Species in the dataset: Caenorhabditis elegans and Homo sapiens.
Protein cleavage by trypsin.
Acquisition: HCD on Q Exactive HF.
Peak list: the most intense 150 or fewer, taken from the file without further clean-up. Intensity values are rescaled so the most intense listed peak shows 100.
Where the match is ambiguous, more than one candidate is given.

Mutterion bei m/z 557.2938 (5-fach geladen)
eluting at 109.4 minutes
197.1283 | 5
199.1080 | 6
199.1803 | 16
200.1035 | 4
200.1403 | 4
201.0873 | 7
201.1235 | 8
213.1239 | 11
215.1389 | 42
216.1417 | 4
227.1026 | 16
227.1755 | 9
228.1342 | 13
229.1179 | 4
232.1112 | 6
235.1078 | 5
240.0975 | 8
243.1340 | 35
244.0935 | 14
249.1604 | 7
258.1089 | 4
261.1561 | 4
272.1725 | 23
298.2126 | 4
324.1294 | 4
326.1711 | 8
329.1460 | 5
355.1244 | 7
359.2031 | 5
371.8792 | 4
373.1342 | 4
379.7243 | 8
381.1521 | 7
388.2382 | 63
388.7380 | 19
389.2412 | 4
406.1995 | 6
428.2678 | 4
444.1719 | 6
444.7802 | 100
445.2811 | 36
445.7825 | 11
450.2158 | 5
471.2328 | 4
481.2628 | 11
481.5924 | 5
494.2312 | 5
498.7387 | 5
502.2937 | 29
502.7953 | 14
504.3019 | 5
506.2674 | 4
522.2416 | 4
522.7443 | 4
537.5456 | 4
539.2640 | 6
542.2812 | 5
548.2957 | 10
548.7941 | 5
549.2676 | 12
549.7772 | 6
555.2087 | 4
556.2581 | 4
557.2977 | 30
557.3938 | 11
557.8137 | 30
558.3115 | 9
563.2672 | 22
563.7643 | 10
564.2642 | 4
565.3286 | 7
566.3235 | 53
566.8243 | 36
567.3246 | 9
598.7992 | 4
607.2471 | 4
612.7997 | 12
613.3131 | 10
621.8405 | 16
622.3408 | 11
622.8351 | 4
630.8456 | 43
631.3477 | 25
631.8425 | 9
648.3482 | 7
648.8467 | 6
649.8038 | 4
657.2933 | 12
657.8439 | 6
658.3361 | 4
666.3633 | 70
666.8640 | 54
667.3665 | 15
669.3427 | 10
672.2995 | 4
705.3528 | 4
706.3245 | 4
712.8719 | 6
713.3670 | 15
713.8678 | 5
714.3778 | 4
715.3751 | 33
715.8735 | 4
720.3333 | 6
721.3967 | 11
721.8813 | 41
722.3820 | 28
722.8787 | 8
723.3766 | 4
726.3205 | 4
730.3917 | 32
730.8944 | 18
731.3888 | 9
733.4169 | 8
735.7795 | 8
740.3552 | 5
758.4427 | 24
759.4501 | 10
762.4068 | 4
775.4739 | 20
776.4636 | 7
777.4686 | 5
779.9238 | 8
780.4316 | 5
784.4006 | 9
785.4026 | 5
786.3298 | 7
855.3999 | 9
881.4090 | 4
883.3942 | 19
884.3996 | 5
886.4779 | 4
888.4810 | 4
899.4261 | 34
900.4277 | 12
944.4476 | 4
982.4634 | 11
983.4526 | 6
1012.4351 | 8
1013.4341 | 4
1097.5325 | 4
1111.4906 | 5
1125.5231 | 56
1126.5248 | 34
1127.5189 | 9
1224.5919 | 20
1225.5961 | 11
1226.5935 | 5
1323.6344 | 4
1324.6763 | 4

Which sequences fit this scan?
1. LEYLGHADPEVVQAEQDIPIHRPR, secure

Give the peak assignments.
y2+	272.1725
y4+	565.3286
y6+	775.4739
y6++	388.2382
y7++	444.7802
y8++	502.2937
y9++	566.3235
y10++	630.8456
y11++	666.3633
y12++	730.3917
y13++	779.9238
b2+	243.1340
b3+	406.1995
b6+	713.3670
b7+	784.4006
b8+	899.4261
b8++	450.2158
b9++	498.7387
b10+	1125.5231
b10++	563.2672
b11+	1224.5919
b11++	612.7997
y6-NH3+	758.4427
y6-NH3++	379.7243
y10-H2O++	621.8405
y11-NH3++	657.8439
y12-NH3++	721.8813
b8-H2O+	881.4090
a2+	215.1389
a10+	1097.5325
PE-CO internal	199.1080
QA internal	200.1035
VQ-CO internal	200.1403
AE internal	201.0873
EV-CO internal	201.1235
PE internal	227.1026
VQ internal	228.1342
EV internal	229.1179
EQ-H2O internal	240.0975
QD internal	244.0935
EQ internal	258.1089
HAD internal	324.1294
PEV internal	326.1711
QAE internal	329.1460
EQD-H2O internal	355.1244
EQD internal	373.1342
GHAD internal	381.1521
AEQD internal	444.1719
YLGH internal	471.2328
PIHR internal	504.3019
a2+ isotope	216.1417
y6++ isotope	388.7380
y6++ 2nd isotope	389.2412
y7++ isotope	445.2811
y7++ 2nd isotope	445.7825
y8++ isotope	502.7953
b10++ isotope	563.7643
b10++ 2nd isotope	564.2642
y9++ isotope	566.8243
y9++ 2nd isotope	567.3246
y10-H2O++ isotope	622.3408
y10++ isotope	631.3477
y11++ isotope	666.8640
y11++ 2nd isotope	667.3665
y12-NH3++ isotope	722.3820
y12-NH3++ 2nd isotope	722.8787
y12-NH3++ 3rd isotope	723.3766
y12++ isotope	730.8944
y6-NH3+ isotope	759.4501
y13++ isotope	780.4316
b7+ isotope	785.4026
b8+ isotope	900.4277
b10+ isotope	1126.5248
b10+ 2nd isotope	1127.5189
b11+ isotope	1225.5961
b11+ 2nd isotope	1226.5935

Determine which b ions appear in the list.
b2, b3, b6, b7, b8, b9, b10 and b11.

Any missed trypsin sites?
No, none.

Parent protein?
Histidine acid phosphatase (pho-14, O17373, Caenorhabditis elegans), residues 17 to 40.

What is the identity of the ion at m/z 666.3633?
The m/z 666.3633 peak is y11++, meaning the last 11 residues (AEQDIPIHRPR), charge 2+.